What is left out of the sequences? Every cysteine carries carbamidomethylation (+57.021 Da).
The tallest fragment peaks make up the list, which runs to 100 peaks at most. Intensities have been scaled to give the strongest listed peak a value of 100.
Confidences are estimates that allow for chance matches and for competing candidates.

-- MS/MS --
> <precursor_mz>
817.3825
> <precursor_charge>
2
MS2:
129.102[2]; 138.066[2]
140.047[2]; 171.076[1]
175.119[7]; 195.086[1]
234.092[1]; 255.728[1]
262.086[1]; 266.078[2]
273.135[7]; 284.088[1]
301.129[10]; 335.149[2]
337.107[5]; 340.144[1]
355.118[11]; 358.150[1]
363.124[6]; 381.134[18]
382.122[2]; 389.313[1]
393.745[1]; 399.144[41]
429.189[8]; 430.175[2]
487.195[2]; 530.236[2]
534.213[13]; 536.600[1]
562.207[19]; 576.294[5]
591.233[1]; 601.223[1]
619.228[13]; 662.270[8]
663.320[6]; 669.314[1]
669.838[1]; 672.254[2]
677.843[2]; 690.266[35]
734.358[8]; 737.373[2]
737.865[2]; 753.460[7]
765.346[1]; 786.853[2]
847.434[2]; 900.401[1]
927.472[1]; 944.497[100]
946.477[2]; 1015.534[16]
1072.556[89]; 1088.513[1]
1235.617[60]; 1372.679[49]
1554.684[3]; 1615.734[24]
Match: CTHYGAPLASGALCR
Conf.: near certain
Calculated mass: 1632.7501 Da
Error: +0.2 ppm
Cleavages seen: 11 of 14
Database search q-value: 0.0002
From protein: Rieske domain-containing protein (NEMVEDRAFT_v1g86396, A7RMA2)
Position in protein: 47-61
Species: Nematostella vectensis
Observed mass: 1632.750 Da
Order not fixed by the main ion series: P7-L8, G11-L13
Marked peaks:
ion	m/z
y1	175.119
y2	335.149
y5	576.294
y6	663.320
y7	734.358
y9	944.497
y10	1015.534
y11	1072.556
y12	1235.617
y13	1372.679
y14^2	737.373
b2	262.086
b3	399.144
b4	562.207
b5	619.228
b6	690.266
b8	900.401
y9-NH3	927.472
y13-H2O^2	677.843
b3-H2O	381.134
b5-H2O	601.223
b6-H2O	672.254
a2	234.092
a4	534.213
a5	591.233
a6	662.270
HY-CO internal	273.135
HY internal	301.129
HYG internal	358.150
HYGA internal	429.189

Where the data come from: Sampled organism(s): Nematostella vectensis. Enzyme used for proteolysis: trypsin. Instrument: Q Exactive. The software merged each recognised isotope cluster into one peak at charge 1.